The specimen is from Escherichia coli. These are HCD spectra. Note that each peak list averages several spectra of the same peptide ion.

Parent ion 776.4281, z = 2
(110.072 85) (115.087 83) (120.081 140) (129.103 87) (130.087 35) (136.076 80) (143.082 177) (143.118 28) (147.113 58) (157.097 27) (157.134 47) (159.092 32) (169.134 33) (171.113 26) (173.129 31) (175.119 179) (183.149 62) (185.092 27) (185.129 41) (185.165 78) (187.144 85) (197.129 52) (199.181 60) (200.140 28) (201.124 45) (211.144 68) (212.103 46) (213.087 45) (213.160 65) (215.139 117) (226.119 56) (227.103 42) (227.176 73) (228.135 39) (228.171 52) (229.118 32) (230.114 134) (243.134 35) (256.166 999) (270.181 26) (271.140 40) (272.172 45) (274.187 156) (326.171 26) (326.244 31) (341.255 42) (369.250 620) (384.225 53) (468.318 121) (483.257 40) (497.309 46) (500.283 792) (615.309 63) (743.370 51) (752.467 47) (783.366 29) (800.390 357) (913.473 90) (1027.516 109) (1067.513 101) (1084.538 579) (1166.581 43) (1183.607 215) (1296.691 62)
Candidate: (carb)-VILVGNLGQDPEVR
Certainty: 0.99
Modifications: carbamylation on the N-terminus
Share of listed intensity explained: 82%
Source protein: Single-stranded DNA-binding protein (ssb, P0AGE0)
Labelled peaks: 175.12 y1, 274.19 y2, 500.28 y4, 615.31 y5, 743.37 y6, 800.39 y7, 913.47 y8, 1027.52 y9, 1084.54 y10, 1183.61 y11, 1296.69 y12, 143.08 b1, 256.17 b2, 369.25 b3, 468.32 b4, 752.47 b7, 483.26 y4-NH3, 783.37 y7-NH3, 1067.51 y10-NH3, 1166.58 y11-NH3, 115.09 a1, 228.17 a2, 341.26 a3, 129.10 int(VG-CO), 143.12 int(LG-CO), 157.10 int(VG), 171.11 int(LG), 185.09 int(DP-CO), 185.17 int(LV-CO), 199.18 int(IL-CO), 200.14 int(NL-CO), 201.12 int(EV-CO), 213.09 int(DP), 213.16 int(LV), 227.10 int(PE), 227.18 int(IL), 228.14 int(NL), 229.12 int(EV), 270.18 int(LVG), 271.14 int(VGN), 326.17 int(PEV), 326.24 int(ILV), 384.23 int(LVGN)